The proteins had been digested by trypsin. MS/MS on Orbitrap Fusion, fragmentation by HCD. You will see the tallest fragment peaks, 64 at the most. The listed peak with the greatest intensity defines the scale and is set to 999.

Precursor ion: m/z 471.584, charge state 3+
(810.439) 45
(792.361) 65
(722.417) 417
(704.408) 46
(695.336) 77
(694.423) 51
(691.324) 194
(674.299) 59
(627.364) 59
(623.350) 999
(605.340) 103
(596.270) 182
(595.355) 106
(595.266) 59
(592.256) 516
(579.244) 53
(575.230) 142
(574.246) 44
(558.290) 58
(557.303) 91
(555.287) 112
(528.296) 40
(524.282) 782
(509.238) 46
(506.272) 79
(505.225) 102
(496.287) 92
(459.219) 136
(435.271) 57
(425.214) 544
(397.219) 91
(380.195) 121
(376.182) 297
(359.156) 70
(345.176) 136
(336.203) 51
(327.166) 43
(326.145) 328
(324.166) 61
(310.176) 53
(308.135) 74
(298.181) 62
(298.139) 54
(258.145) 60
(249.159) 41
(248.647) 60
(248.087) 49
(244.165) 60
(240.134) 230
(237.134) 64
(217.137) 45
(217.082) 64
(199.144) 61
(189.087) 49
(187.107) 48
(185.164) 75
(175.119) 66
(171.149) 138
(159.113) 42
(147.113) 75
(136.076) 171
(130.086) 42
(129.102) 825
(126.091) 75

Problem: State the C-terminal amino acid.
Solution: Aspartate (D).

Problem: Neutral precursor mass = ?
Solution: Using (m/z − 1.00728) × 3, the mass is 1411.730 Da.

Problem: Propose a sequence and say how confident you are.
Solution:
* TSHVVVVVSEKND, 99%

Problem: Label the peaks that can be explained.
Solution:
y2 248.09
y3 376.18
y4 505.23
y5 592.26
y6 691.32
b2 189.09
b3 326.15
b4 425.21
b5 524.28
b6 623.35
b7 722.42
y3-NH3 359.16
y5-H2O 574.25
y5-NH3 575.23
y6-NH3 674.30
b3-H2O 308.14
b5-H2O 506.27
b6-H2O 605.34
b7-H2O 704.41
a4 397.22
a5 496.29
a6 595.36
a7 694.42
int VS-CO 159.11
int VV-CO 171.15
int VS 187.11
int VV 199.14
int SE 217.08
int HV 237.13
int EK-H2O 240.13
int EK 258.15
int SHV 324.17
int SEK-H2O 327.17
int HVV 336.20
int SEK 345.18
int HVVV 435.27
int SEKN 459.22

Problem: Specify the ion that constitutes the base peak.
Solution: m/z 623.350 is due to b6, that is, the first 6 residues (TSHVVV), charge 1+.

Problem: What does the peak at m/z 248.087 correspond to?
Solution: That peak, m/z 248.087, is y2: the last 2 residues (ND), charge 1+.

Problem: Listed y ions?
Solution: y2, y3, y4, y5 and y6.

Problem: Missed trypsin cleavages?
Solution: 1, namely after K11.